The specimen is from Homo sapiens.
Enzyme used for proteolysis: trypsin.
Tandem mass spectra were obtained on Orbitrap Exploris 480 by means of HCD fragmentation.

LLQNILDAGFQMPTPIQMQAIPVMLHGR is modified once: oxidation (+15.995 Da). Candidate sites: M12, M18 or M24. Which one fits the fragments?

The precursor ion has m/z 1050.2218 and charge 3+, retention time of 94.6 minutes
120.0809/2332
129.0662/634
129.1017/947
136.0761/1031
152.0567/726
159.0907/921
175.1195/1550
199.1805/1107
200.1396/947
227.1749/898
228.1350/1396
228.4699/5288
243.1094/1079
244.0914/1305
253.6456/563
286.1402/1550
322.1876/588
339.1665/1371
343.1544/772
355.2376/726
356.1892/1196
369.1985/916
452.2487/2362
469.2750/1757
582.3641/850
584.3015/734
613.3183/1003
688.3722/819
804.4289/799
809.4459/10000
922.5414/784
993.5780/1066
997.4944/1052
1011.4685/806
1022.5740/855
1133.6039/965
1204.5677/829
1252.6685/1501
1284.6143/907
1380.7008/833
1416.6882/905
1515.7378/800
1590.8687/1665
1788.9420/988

It is M12, and not M18, that fits y11 at 1252.6685, y14 at 1590.8687 and y16 at 1788.9420. Ion(s) y7 at 809.4459, y11 at 1252.6685 and y14 at 1590.8687: match for M12, no match for M24. The modification sits at M12, so the peptide is LLQNILDAGFQM[+15.9949]PTPIQMQAIPVMLHGR.

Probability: 99%
Fragment matches: 120.0809: immonium F, 129.0662: internal AG, 175.1195: y1, 199.1805: a2, 200.1396: internal NI-CO, 227.1749: b2, 228.1350: internal NI, 243.1094: internal QN, 244.0914: internal DAG, 355.2376: b3, 369.1985: y3, 452.2487: b4-NH3, 469.2750: b4, 582.3641: b5, 613.3183: y5, 809.4459: y7, 922.5414: y8, 993.5780: y9, 1252.6685: y11, 1380.7008: y12, 1590.8687: y14, 1788.9420: y16